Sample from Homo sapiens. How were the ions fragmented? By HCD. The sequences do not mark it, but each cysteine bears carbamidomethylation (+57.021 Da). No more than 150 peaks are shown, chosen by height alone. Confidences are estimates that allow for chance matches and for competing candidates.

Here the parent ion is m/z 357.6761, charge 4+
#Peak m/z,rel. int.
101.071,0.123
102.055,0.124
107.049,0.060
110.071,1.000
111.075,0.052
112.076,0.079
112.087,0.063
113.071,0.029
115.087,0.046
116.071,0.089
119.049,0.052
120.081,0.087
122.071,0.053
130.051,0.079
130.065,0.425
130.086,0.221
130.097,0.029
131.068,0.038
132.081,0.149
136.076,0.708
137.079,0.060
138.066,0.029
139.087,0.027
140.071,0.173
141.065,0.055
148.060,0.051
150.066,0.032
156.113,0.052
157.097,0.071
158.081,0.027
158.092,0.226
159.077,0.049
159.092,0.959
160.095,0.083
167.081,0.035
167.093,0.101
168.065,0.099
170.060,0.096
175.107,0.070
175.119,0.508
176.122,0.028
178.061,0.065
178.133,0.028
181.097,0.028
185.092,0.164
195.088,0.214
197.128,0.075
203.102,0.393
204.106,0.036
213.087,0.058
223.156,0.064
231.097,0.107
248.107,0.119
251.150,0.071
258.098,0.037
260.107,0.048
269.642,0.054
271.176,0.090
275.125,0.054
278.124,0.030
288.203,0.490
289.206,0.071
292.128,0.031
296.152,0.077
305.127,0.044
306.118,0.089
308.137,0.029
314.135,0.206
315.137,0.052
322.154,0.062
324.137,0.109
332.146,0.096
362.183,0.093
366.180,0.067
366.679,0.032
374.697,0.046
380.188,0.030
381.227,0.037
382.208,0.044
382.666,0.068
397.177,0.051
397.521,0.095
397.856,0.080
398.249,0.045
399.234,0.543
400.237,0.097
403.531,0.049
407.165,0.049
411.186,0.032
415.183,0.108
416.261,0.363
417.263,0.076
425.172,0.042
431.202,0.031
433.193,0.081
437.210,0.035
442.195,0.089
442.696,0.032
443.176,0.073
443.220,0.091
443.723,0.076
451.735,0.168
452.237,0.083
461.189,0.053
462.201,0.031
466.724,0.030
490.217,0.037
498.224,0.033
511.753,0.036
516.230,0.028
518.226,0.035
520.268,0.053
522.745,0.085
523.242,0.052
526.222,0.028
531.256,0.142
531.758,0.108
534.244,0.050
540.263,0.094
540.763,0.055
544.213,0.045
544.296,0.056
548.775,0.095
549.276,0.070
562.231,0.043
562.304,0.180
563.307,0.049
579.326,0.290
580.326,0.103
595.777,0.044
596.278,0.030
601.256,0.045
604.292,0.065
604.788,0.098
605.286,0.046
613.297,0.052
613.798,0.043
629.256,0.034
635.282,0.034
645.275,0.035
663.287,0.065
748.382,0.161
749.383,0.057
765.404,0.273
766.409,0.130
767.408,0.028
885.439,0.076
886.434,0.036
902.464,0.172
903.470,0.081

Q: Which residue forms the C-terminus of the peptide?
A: Arginine, i.e. R.

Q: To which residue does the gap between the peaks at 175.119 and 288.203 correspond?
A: The gap is 113.084, which matches leucine or isoleucine (L/I), residue mass 113.084.

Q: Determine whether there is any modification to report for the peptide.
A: None to report.

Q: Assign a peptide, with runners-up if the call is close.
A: TTEGHHWYQLR, 99%

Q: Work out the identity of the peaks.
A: 101.071 immonium Q, 102.055 immonium E, 110.071 immonium H, 111.075 immonium H isotope, 112.087 immonium R-NH3, 136.076 immonium Y, 137.079 immonium Y isotope, 158.092 y1-NH3, 159.092 immonium W, 160.095 immonium W isotope, 167.093 internal GH-CO, 175.107 a2, 175.119 y1, 176.122 y1 isotope, 185.092 b2-H2O, 195.088 internal GH, 203.102 b2, 204.106 b2 isotope, 213.087 internal TE-H2O, 231.097 internal TE, 271.176 y2-NH3, 275.125 internal HH, 288.203 y2, 289.206 y2 isotope, 292.128 internal YQ, 314.135 b3-H2O, 315.137 b3-H2O isotope, 332.146 b3, 374.697 y5-NH3++, 398.249 y3-H2O, 399.234 y3-NH3, 400.237 y3-NH3 isotope, 416.261 y3, 417.263 y3 isotope, 443.220 y6-NH3++, 443.723 y6-NH3++ isotope, 451.735 y6++, 452.237 y6++ isotope, 461.189 internal EGHH, 511.753 y7-NH3++, 518.226 internal GHHW, 520.268 y7++, 526.222 b5, 540.263 y8-NH3++, 540.763 y8-NH3++ isotope, 548.775 y8++, 549.276 y8++ isotope, 562.231 b9-NH3++, 579.326 y4, 580.326 y4 isotope, 604.292 y9-H2O++, 604.788 y9-NH3++, 605.286 y9-NH3++ isotope, 613.297 y9++, 613.798 y9++ isotope, 645.275 b6-H2O, 663.287 b6, 748.382 y5-NH3, 749.383 y5-NH3 isotope, 765.404 y5, 766.409 y5 isotope, 767.408 y5 2nd isotope, 885.439 y6-NH3, 886.434 y6-NH3 isotope, 902.464 y6, 903.470 y6 isotope

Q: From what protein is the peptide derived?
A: Sterol 26-hydroxylase, mitochondrial (CYP27A1, Q02318), residues 148 to 158.